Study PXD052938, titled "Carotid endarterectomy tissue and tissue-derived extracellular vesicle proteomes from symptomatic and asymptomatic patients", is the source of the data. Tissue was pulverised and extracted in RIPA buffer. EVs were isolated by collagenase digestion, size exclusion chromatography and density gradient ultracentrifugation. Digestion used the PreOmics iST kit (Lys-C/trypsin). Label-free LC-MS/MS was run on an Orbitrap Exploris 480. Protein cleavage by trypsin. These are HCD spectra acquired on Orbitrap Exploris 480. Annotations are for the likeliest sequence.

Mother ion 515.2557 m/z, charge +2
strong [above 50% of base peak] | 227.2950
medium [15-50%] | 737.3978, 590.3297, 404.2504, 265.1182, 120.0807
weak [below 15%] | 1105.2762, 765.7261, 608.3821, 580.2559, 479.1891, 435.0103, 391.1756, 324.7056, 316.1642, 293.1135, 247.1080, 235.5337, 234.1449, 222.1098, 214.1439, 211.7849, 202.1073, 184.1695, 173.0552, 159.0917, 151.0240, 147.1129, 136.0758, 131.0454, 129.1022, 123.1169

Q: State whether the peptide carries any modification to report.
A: No, nothing to report.

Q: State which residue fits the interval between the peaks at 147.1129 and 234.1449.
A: Measured gap 87.0320 versus residue mass 87.0320: a match to serine (S).

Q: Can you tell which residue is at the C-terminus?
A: Lysine (K).

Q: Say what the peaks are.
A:
147.1129: y1 +K
234.1449: y2 +S
404.2504: y4 +GL
590.3297: y5 +W
737.3978: y6 +F
293.1135: b2 +EY
129.1022: y1-H2O
265.1182: a2
391.1756: internal FWG
120.0807: Imm-F
136.0758: Imm-Y
159.0917: Imm-W

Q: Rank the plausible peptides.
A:
1. EYFWGLSK 99%

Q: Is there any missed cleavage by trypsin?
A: No missed cleavages.

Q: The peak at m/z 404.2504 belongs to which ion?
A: m/z 404.2504 is identified as y4, representing the last 4 residues (GLSK), charge 1+.

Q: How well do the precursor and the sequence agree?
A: Theory gives m/z 515.2556; the error is then +0.1 ppm.